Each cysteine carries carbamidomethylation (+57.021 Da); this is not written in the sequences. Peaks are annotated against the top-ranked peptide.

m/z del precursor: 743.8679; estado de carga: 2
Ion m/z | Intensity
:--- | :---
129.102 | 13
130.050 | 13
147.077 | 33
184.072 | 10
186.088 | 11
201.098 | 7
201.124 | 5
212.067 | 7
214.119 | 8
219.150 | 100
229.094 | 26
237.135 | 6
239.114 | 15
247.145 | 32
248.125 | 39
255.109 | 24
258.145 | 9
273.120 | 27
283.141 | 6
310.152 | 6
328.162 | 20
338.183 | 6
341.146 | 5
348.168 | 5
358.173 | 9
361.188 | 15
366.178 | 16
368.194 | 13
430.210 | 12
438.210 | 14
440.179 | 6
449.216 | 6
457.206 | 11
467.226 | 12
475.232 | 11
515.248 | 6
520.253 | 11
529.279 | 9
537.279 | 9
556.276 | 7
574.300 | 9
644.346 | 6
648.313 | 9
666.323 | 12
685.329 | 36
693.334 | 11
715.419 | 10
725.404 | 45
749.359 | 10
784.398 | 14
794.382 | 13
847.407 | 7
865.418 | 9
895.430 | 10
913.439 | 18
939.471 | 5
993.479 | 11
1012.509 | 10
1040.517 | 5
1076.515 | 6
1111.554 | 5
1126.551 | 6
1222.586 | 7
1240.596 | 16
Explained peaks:
y1-NH3: 130.050
y1: 147.077
internal NN-CO: 201.098
internal VN: 214.119
a2: 219.150
internal NN: 229.094
internal VH: 237.135
internal HT: 239.114
b2: 247.145
y2: 248.125
internal HTA: 310.152
internal VNN: 328.162
internal VHT: 338.183
internal EVH-H2O: 348.168
y3-H2O: 358.173
b3: 361.188
internal EVH: 366.178
internal HTAQ: 438.210
internal NNVE: 457.206
internal EVHT: 467.226
b4: 475.232
b10²⁺: 556.276
b5: 574.300
y6: 685.329
y7: 784.398
y8-H2O: 895.430
y8: 913.439
b8: 939.471
y9: 1012.509
b9: 1040.517
b10: 1111.554
y10: 1126.551
b11-NH3: 1222.586
y11: 1240.596
Interpretation: FVNNVEVHTAQTQ
Confidence: high
Alternatives: n/a
Matched intensity: 62%; Bonds covered: 11 of 12; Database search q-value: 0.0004; Precursor neutral mass: 1485.721 Da

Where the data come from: The sample is from Caenorhabditis elegans. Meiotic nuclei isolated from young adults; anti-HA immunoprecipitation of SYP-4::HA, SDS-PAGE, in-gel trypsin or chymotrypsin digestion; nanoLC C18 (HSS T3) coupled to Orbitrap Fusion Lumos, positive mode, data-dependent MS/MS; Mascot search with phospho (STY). Sample conditions: strain: syp-4::ha(ie29); gfp::cosa-1(meIs8); genotype: HA-tagged SYP-4, GFP-tagged COSA-1; material: meiotic nuclei from germline; time: young adult (48 hours after L1); medium: peptone-enriched nematode growth medium with E. coli OP50; treatment: bait: anti-HA antibody (SYP-4::HA); extract: anti-HA immunoprecipitation, in-gel digestion. enzyme=chymotrypsin.